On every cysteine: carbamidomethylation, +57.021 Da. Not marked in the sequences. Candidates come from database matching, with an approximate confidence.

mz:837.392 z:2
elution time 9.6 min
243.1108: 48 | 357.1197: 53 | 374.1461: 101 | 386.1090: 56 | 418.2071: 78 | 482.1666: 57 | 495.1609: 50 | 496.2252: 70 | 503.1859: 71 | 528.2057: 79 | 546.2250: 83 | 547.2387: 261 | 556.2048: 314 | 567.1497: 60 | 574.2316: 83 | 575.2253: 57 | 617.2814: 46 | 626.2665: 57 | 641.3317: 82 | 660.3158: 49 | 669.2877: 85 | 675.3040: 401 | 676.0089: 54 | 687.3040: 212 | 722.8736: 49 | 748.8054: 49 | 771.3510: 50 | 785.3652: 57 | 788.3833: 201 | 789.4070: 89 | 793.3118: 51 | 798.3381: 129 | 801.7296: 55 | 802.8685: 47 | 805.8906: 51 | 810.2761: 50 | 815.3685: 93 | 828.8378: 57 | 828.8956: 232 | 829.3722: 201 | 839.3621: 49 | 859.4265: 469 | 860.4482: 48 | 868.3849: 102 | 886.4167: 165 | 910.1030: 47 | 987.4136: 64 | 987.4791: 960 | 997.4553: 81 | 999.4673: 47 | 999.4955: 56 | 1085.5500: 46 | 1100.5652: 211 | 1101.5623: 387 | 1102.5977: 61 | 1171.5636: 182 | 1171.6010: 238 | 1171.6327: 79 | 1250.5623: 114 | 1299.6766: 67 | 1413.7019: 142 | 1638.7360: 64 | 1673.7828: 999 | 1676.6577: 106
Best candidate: EMNQALQALQEENR (prob. 99%)
PTMs: none
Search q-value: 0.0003
Taxon: Mus musculus
Annotated peaks: 418.2071 -> y3 | 547.2387 -> y4 | 675.3040 -> y5 | 788.3833 -> y6 | 859.4265 -> y7 | 987.4791 -> y8 | 1100.5652 -> y9 | 1171.6010 -> y10 | 1299.6766 -> y11 | 1413.7019 -> y12 | 503.1859 -> b4 | 574.2316 -> b5 | 687.3040 -> b6 | 815.3685 -> b7 | 886.4167 -> b8 | 999.4955 -> b9 | 771.3510 -> y6-NH3 | 641.3317 -> y11-H2O++ | 357.1197 -> b3-H2O | 798.3381 -> b7-NH3 | 868.3849 -> b8-H2O | 828.8956 -> precursor-NH3++ | 1673.7828 -> precursor | 374.1461 -> internal MNQ

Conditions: The sample was sourced from Mus musculus. Protein digestion was performed with trypsin. Measurements were performed with timsTOF Pro as the instrument.